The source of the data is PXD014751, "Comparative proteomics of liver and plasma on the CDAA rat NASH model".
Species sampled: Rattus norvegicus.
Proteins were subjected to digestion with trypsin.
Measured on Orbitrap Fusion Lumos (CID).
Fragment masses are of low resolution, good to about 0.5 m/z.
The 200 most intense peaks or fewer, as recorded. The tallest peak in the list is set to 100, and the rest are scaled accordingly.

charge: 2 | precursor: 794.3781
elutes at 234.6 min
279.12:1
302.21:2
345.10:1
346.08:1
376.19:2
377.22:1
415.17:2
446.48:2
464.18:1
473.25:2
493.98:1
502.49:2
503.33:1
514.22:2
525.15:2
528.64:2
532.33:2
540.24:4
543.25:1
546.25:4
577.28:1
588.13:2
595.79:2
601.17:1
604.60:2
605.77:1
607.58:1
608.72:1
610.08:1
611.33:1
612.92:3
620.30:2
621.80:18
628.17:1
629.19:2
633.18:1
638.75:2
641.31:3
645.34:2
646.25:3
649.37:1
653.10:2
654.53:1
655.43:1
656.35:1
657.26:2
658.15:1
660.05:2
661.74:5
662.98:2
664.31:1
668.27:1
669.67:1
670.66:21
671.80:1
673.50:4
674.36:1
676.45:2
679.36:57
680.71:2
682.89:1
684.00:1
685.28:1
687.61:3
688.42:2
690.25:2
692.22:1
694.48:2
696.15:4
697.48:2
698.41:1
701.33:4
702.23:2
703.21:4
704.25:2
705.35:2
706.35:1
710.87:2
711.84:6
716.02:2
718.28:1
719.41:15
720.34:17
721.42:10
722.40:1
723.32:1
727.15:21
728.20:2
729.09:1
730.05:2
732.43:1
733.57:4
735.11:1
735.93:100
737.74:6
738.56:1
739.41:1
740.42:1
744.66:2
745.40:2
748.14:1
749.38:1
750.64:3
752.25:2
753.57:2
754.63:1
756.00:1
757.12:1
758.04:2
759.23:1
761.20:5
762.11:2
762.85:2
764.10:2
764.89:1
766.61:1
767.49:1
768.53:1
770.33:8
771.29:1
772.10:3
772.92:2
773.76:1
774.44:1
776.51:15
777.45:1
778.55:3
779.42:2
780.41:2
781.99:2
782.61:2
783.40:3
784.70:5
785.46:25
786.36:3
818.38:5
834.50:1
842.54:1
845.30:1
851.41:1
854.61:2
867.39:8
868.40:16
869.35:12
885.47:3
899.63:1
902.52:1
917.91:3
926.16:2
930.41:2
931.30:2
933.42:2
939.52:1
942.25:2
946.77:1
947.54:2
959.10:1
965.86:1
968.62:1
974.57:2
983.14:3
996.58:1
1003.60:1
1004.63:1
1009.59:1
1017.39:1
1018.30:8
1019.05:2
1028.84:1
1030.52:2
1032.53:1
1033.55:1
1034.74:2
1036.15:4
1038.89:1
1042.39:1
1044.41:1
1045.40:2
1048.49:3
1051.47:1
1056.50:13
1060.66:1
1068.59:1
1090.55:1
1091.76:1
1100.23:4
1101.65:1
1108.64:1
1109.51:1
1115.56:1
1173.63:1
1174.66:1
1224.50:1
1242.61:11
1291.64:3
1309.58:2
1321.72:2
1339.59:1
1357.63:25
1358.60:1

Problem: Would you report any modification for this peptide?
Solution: Yes. What should be reported: a TMT 6/10/11-plex tag on the N-terminus.

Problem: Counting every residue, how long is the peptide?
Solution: Residues: 11.

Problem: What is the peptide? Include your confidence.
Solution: [TMT6plex]-FYTEDGNWDLV (99%)

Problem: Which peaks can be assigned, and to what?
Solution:
mz,ion
532.33,y(4)
540.24,b(2)
641.31,b(3)
646.25,y(5)
770.33,b(4)
771.29,b(4) 13C
785.46,precursor-H2O²⁺
818.38,y(7)
867.39,b(5)-H2O
868.40,b(5)-NH3
885.47,b(5)
1048.49,y(9)
1056.50,b(7)
1242.61,b(8)
1357.63,b(9)
1358.60,b(9) 13C

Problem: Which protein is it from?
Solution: Catalase (Cat, P04762), residues 136 to 146; the same sequence is also encoded elsewhere (other genes: 1).

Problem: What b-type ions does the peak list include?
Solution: b2, b3, b4, b5, b7, b8 and b9.

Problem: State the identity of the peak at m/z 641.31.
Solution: The peak at m/z 641.31 is the ion b(3), which here means the first 3 residues (FYT), charge 1+.